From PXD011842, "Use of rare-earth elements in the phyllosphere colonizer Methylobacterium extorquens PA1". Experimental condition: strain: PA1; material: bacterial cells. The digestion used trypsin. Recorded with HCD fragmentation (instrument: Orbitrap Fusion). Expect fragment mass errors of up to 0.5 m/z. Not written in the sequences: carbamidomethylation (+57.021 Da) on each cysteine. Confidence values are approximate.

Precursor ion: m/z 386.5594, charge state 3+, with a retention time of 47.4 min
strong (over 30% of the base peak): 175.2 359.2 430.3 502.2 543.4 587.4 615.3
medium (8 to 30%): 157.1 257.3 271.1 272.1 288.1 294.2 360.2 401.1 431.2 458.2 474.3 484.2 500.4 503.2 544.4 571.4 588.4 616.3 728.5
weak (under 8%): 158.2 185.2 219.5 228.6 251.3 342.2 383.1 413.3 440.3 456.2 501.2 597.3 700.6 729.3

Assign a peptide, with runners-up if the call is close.
ERDTLLAALR (99%)

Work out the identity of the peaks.
157.1 [y1-H2O]; 175.2 [y1]; 271.1 [y2-NH3]; 288.1 [y2]; 342.2 [y3-NH3]; 359.2 [y3]; 383.1 [b3-H2O]; 401.1 [b3]; 413.3 [y4-NH3]; 430.3 [y4]; 431.2 [y4 iso1]; 484.2 [b4-H2O]; 502.2 [b4]; 503.2 [b4 iso1]; 543.4 [y5]; 544.4 [y5 iso1]; 597.3 [b5-H2O]; 615.3 [b5]; 728.5 [b6]; 729.3 [b6 iso1]